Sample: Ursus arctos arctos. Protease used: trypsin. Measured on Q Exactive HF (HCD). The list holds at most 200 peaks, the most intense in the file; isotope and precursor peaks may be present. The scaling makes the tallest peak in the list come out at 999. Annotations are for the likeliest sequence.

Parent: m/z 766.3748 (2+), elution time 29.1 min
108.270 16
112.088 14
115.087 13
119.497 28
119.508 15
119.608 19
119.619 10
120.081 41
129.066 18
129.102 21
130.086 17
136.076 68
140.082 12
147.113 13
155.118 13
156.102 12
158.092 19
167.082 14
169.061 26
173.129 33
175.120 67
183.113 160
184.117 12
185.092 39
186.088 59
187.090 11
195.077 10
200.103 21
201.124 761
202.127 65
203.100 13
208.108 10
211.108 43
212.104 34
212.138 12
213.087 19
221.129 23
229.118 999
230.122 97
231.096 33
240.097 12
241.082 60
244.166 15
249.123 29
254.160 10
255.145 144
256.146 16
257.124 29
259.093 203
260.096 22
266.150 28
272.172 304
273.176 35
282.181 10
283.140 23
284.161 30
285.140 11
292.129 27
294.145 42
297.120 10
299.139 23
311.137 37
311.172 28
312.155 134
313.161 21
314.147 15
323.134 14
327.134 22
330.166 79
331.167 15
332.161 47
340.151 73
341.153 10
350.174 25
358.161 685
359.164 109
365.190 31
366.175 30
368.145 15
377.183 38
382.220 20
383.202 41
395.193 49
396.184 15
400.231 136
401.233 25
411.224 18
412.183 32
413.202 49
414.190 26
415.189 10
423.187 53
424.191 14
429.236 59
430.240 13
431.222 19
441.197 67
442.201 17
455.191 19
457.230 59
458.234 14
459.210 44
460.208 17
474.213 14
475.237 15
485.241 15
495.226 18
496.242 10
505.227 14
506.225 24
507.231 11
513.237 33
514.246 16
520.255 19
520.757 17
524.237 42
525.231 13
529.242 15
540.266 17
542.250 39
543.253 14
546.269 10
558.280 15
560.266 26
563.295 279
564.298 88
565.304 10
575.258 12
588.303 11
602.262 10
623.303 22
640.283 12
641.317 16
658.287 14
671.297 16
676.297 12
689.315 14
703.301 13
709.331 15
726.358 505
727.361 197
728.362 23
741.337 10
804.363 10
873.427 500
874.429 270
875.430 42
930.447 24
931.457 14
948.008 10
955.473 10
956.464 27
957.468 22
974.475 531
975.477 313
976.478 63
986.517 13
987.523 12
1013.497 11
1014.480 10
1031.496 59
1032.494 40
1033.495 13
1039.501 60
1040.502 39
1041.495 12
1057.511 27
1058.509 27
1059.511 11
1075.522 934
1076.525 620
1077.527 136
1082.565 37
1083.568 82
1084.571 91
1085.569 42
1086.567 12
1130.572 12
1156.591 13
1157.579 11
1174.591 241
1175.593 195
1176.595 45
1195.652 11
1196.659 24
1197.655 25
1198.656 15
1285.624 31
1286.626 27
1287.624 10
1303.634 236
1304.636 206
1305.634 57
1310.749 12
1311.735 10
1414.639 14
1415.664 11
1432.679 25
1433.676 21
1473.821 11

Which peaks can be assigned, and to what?
y1 +R = 175.120, y2 +P = 272.172, y3 +Q = 400.231, y4 +Y = 563.295, y5 +Y = 726.358, y6 +F = 873.427, y7 +T = 974.475, y8 +T = 1075.522, y9 +V = 1174.591, y10 +E = 1303.634, y11 +E = 1432.679, b2 +VE = 229.118, b3 +E = 358.161, b4 +V = 457.230, b5 +T = 558.280, y1-NH3 = 158.092, y2-H2O = 254.160, y2-NH3 = 255.145, y3-H2O = 382.220, y3-NH3 = 383.202, y4-NH3 = 546.269, y5-NH3 = 709.331, y7-H2O = 956.464, y8-H2O = 1057.511, y9-H2O = 1156.591, y10-H2O = 1285.624, b2-H2O = 211.108, b3-H2O = 340.151, b5-H2O = 540.266, b6-H2O = 641.317, a2 = 201.124, a3 = 330.166, a4 = 429.236, int TF-CO = 221.129, int EE-CO = 231.096, int EE-H2O = 241.082, int TF = 249.123, int EE = 259.093, int YQ = 292.129, int YY-CO = 299.139, int FY = 311.137, int YY = 327.134, int TTF-H2O = 332.161, int TTF = 350.174, int YYQ = 455.191, int EEVT = 459.210, int TTFY = 513.237, int FYYQ = 602.262, imm R-NH3 = 112.088, imm F = 120.081, imm Y = 136.076, a2 iso1 = 202.127, b2 iso1 = 230.122, y2-NH3 iso1 = 256.146, int EE iso1 = 260.096, y2 iso1 = 273.176, a3 iso1 = 331.167, b3-H2O iso1 = 341.153, b3 iso1 = 359.164, y3 iso1 = 401.233, a4 iso1 = 430.240, b4 iso1 = 458.234, y4 iso1 = 564.298, y4 iso2 = 565.304, y5 iso1 = 727.361, y5 iso2 = 728.362, y6 iso1 = 874.429, y6 iso2 = 875.430, y7-H2O iso1 = 957.468, y7 iso1 = 975.477, y7 iso2 = 976.478, y8-H2O iso1 = 1058.509, y8-H2O iso2 = 1059.511, y8 iso1 = 1076.525, y8 iso2 = 1077.527, y9 iso1 = 1175.593, y9 iso2 = 1176.595, y10-H2O iso1 = 1286.626, y10-H2O iso2 = 1287.624, y10 iso1 = 1304.636, y10 iso2 = 1305.634, y11 iso1 = 1433.676

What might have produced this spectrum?
VEEVTTFYYQPR (99%)

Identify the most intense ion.
Peak m/z 229.118 -> b2: the first 2 residues (VE), charge 1+.